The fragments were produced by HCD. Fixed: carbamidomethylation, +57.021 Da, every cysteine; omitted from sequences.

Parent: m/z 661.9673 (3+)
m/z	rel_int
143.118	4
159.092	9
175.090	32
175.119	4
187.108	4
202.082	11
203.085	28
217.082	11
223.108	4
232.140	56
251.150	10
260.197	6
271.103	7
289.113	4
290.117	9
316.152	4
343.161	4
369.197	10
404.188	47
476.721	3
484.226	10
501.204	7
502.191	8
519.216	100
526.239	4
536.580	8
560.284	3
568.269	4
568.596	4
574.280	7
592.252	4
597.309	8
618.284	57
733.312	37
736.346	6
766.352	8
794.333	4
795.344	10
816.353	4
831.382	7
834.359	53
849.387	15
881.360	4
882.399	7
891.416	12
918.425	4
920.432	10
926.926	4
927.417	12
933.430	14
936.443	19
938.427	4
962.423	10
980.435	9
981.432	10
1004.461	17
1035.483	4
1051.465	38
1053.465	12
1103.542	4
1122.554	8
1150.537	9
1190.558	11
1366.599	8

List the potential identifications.
MASYFGHSVAVTDVN(+0.98)GDGR [0.99]

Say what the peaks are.
a2: 175.090
y1: 175.119
internal SV: 187.108
b2: 203.085
internal TD: 217.082
y2: 232.140
b3: 290.117
internal VTD: 316.152
y4: 404.188
y5-H2O: 501.204
y5-NH3: 502.191
y5: 519.216
b10^2: 526.239
y6: 618.284
y7: 733.312
y15^2: 766.352
b7: 794.333
y8-H2O: 816.353
y8: 834.359
b8: 881.360
y17-H2O^2: 882.399
y17^2: 891.416
y18^2: 926.926
y9: 933.430
b9-H2O: 962.423
b9: 980.435
b9 isotope: 981.432
y10: 1004.461
b10: 1051.465
y11: 1103.542
b11: 1150.537
y12: 1190.558
b13: 1366.599

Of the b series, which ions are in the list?
b2, b3, b7, b8, b9, b10, b11 and b13.